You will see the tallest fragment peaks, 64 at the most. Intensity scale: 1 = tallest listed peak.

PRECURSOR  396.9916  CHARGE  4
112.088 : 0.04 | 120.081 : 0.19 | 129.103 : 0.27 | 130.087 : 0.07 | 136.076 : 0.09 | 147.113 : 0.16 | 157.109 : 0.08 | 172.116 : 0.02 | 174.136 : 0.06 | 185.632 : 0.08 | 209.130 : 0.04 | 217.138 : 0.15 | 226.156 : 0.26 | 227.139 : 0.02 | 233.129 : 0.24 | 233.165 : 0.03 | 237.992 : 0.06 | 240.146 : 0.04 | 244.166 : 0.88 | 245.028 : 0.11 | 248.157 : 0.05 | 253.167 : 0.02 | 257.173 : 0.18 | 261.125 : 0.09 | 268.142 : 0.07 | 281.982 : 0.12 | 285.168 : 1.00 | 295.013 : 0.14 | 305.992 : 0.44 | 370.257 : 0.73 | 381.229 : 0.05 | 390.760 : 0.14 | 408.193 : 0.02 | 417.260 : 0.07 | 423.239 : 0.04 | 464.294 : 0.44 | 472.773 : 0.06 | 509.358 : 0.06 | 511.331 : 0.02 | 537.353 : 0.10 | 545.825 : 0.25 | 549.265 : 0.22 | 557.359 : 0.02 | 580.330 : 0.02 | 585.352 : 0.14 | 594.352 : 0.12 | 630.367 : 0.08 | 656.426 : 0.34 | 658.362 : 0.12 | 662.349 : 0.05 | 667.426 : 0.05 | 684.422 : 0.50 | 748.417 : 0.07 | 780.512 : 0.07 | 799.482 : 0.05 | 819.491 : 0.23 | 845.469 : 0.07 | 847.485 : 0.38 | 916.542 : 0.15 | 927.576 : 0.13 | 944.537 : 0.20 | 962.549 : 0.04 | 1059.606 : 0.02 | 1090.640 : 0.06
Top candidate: RQLPYFIRPAVPK
Chance of being right: 0.99
Calculated monoisotopic mass: 1583.9300 Da | Precursor mass error: +4.6 ppm | Bonds covered: 8 of 12 | Source protein: DNA-directed RNA polymerase III subunit RPC7-like (POLR3GL, Q9BT43) | Protein's organism: Homo sapiens | Neutral mass: 1583.937 Da | Residues the ladder does not order: R1-Q2, R8-V11
Ions assigned:
112.088 : 0.04 [Imm-R-NH3] | 120.081 : 0.19 [Imm-F] | 129.103 : 0.27 [y1-H2O] | 130.087 : 0.07 [y1-NH3] | 136.076 : 0.09 [Imm-Y] | 147.113 : 0.16 [y1] | 157.109 : 0.08 [unassigned] | 172.116 : 0.02 [unassigned] | 174.136 : 0.06 [unassigned] | 185.632 : 0.08 [unassigned] | 209.130 : 0.04 [unassigned] | 217.138 : 0.15 [unassigned] | 226.156 : 0.26 [y2-H2O] | 227.139 : 0.02 [y2-NH3] | 233.129 : 0.24 [PY-CO internal] | 233.165 : 0.03 [unassigned] | 237.992 : 0.06 [unassigned] | 240.146 : 0.04 [unassigned] | 244.166 : 0.88 [y2] | 245.028 : 0.11 [unassigned] | 248.157 : 0.05 [b4^2+] | 253.167 : 0.02 [unassigned] | 257.173 : 0.18 [a2] | 261.125 : 0.09 [PY internal] | 268.142 : 0.07 [b2-NH3] | 281.982 : 0.12 [unassigned] | 285.168 : 1.00 [b2] | 295.013 : 0.14 [unassigned] | 305.992 : 0.44 [unassigned] | 370.257 : 0.73 [a3] | 381.229 : 0.05 [b3-NH3] | 390.760 : 0.14 [y7^2+] | 408.193 : 0.02 [PYF internal] | 417.260 : 0.07 [FIR internal] | 423.239 : 0.04 [unassigned] | 464.294 : 0.44 [y8^2+] | 472.773 : 0.06 [unassigned] | 509.358 : 0.06 [unassigned] | 511.331 : 0.02 [unassigned] | 537.353 : 0.10 [unassigned] | 545.825 : 0.25 [y9^2+] | 549.265 : 0.22 [unassigned] | 557.359 : 0.02 [unassigned] | 580.330 : 0.02 [YFIR internal] | 585.352 : 0.14 [unassigned] | 594.352 : 0.12 [y10^2+] | 630.367 : 0.08 [unassigned] | 656.426 : 0.34 [unassigned] | 658.362 : 0.12 [unassigned] | 662.349 : 0.05 [unassigned] | 667.426 : 0.05 [y6] | 684.422 : 0.50 [unassigned] | 748.417 : 0.07 [unassigned] | 780.512 : 0.07 [y7] | 799.482 : 0.05 [unassigned] | 819.491 : 0.23 [unassigned] | 845.469 : 0.07 [unassigned] | 847.485 : 0.38 [unassigned] | 916.542 : 0.15 [unassigned] | 927.576 : 0.13 [y8] | 944.537 : 0.20 [unassigned] | 962.549 : 0.04 [unassigned] | 1059.606 : 0.02 [unassigned] | 1090.640 : 0.06 [y9]

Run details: The sample originates from Homo sapiens. How were the ions fragmented? By HCD.